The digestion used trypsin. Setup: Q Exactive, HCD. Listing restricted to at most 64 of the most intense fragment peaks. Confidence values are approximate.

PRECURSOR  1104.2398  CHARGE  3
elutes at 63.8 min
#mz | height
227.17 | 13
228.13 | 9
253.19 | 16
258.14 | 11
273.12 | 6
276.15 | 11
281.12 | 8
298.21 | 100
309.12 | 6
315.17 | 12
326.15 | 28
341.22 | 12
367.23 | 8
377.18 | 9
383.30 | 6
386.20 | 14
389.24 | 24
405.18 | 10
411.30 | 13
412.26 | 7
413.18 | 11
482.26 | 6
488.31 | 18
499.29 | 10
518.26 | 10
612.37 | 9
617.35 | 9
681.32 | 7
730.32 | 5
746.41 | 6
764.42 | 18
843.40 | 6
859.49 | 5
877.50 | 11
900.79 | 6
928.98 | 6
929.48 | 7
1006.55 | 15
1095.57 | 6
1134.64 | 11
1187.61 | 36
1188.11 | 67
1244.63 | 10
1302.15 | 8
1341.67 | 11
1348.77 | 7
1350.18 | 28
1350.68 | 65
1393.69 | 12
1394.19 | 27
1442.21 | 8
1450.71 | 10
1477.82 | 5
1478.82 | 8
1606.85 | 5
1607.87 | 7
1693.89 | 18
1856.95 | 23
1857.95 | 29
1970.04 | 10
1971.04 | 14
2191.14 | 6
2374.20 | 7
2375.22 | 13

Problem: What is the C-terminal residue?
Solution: That is lysine (K).

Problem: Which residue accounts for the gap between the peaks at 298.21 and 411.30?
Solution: Observed difference: 113.09. Matching residue: leucine or isoleucine (L/I). Residue mass: 113.08.

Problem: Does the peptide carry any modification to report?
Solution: Negative.

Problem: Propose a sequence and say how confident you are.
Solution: AIIINSPNNPSGYIYSEETLKEIFEVLEK
Match probability: 99%
Other candidates: nothing close

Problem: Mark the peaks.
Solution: 227.17 int II, 228.13 int IN, 258.14 y2-H2O, 276.15 y2, 298.21 b3, 315.17 int INS, 326.15 int PNN, 341.22 int IIN, 383.30 a4, 389.24 y3, 405.18 int PSGY, 411.30 b4, 413.18 int NSPN, 488.31 y4, 518.26 int PSGYI, 612.37 b6, 617.35 y5, 681.32 int PSGYIY, 746.41 y6-H2O, 764.42 y6, 859.49 y7-H2O, 877.50 y7, 928.98 y15^2, 929.48 y15^2 13C, 1006.55 y8, 1095.57 y18^2, 1134.64 y9, 1187.61 y20^2, 1188.11 y20^2 13C, 1244.63 y21^2, 1341.67 b13, 1348.77 y11, 1350.18 y23^2, 1350.68 y23^2 13C, 1393.69 y24^2, 1394.19 y24^2 13C, 1442.21 y25-NH3^2, 1450.71 y25^2, 1477.82 y12, 1478.82 y12 13C, 1606.85 y13, 1693.89 y14, 1856.95 y15, 1857.95 y15 13C, 1970.04 y16, 1971.04 y16 13C, 2374.20 y20, 2375.22 y20 13C

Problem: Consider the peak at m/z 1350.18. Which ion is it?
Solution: Identity of m/z 1350.18: y23^2 - the last 23 residues (PNNPSGYIYSEETLKEIFEVLEK), charge 2+.

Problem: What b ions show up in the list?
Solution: b3, b4, b6 and b13.